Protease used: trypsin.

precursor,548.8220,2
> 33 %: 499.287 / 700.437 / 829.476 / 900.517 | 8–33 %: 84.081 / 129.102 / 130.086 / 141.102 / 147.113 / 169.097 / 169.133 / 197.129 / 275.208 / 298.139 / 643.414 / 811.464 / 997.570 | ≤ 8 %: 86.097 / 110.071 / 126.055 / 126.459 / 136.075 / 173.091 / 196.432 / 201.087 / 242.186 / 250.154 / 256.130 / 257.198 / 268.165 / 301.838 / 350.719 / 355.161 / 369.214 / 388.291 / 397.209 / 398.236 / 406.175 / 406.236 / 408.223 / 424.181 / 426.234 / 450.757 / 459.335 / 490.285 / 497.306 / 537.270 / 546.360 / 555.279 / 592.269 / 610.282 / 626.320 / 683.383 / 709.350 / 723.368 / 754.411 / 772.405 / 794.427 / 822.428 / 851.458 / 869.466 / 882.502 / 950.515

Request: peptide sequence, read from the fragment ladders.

Precursor m/z 548.8220, charge 2+, neutral mass 1095.629 Da.

y series, read from the C-terminus, starting from water plus a proton (19.018):
y1 147.113: +128.095 = K
y2 275.208: +128.095 = K
y3 388.291: +113.083 = L/I
y4 459.335: +71.044 = A
y5 546.360: +87.025 = S
y6 643.414: +97.054 = P
y7 700.437: +57.023 = G
y8 829.476: +129.039 = E
y9 900.517: +71.041 = A
y10 997.570: +97.053 = P
Taking the last y ion from MH+ leaves 99.07 = V

b ladder from the N-terminus, baseline proton = 1.007:
b2 197.129: +196.122 = possibly P + V (order not shown)
b3 268.165: +71.036 = A
b4 397.209: +129.044 = E
b(n) 709.350: +312.141 = an open gap
b(n) 822.428: +113.078 = L/I
MH+ less water exceeds the last b ion by 256.20, corresponding to perhaps K + K

Match = VPAEGPSALKK, mass (calc.) = 1095.629 Da. Caveat: nothing in these steps tells L from I.

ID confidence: confident
Interpreted peaks: 84.081 [immonium K-NH3], 86.097 [immonium L/I], 129.102 [y1-H2O], 130.086 [y1-NH3], 141.102 [internal-PA-CO], 147.113 [y1], 169.097 [internal-PA], 169.133 [a2], 173.091 [internal-AE-CO], 197.129 [b2], 201.087 [internal-AE], 242.186 [internal-LK], 250.154 [b3-H2O], 256.130 [internal-PSA], 257.198 [y2-H2O], 268.165 [b3], 275.208 [y2], 298.139 [internal-PAE], 350.719 [y7^2], 355.161 [internal-PAEG], 369.214 [a4], 388.291 [y3], 397.209 [b4], 406.236 [y8-H2O^2], 450.757 [y9^2], 459.335 [y4], 490.285 [y10-H2O^2], 497.306 [internal-PSALK], 499.287 [y10^2], 546.360 [y5], 643.414 [y6], 700.437 [y7], 709.350 [b8], 811.464 [y8-H2O], 822.428 [b9], 829.476 [y8], 882.502 [y9-H2O], 900.517 [y9], 997.570 [y10]